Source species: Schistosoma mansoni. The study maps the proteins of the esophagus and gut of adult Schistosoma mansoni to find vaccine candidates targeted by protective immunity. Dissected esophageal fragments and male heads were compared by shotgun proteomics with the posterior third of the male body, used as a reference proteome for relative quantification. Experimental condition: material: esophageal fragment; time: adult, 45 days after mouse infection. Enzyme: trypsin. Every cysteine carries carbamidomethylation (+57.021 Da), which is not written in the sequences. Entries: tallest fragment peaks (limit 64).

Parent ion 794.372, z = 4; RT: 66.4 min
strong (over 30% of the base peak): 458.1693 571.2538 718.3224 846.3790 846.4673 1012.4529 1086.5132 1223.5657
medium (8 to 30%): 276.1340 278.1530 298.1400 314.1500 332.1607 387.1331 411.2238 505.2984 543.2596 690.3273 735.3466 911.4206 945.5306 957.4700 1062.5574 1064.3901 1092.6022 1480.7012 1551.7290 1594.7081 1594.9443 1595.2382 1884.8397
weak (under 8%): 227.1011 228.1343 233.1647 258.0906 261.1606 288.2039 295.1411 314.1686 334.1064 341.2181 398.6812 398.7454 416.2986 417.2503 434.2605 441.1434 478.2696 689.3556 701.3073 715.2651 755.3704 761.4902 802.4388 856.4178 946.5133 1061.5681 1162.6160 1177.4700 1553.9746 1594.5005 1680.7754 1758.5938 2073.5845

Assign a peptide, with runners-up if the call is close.
* CPEALFQPSFLGM[Oxidation]EASGIHETTYNSIMK 99%

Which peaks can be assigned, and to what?
227.1011: int PE
233.1647: int LF-CO
258.0906: b2
261.1606: int LF
276.1340: int FQ
278.1530: y2
298.1400: int PEA
314.1500: int PSF-H2O
314.1686: int EAL
332.1607: int PSF
334.1064: int GM[Oxidation]E
387.1331: b3
411.2238: int PEAL
458.1693: b4
478.2696: y4
543.2596: a5
571.2538: b5
690.3273: a6
718.3224: b6
755.3704: y6
846.3790: b7
856.4178: y7
957.4700: y8
1012.4529: b9-H2O
1086.5132: y9
1223.5657: y10
1480.7012: y13
1551.7290: y14
1680.7754: y15
1884.8397: y17

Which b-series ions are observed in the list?
b2, b3, b4, b5, b6 and b7.

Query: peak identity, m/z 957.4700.
The signal at m/z 957.4700 corresponds to y8, namely the last 8 residues (TTYNSIMK), charge 1+.

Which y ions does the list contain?
y2, y4, y6, y7, y8, y9, y10, y13, y14, y15 and y17.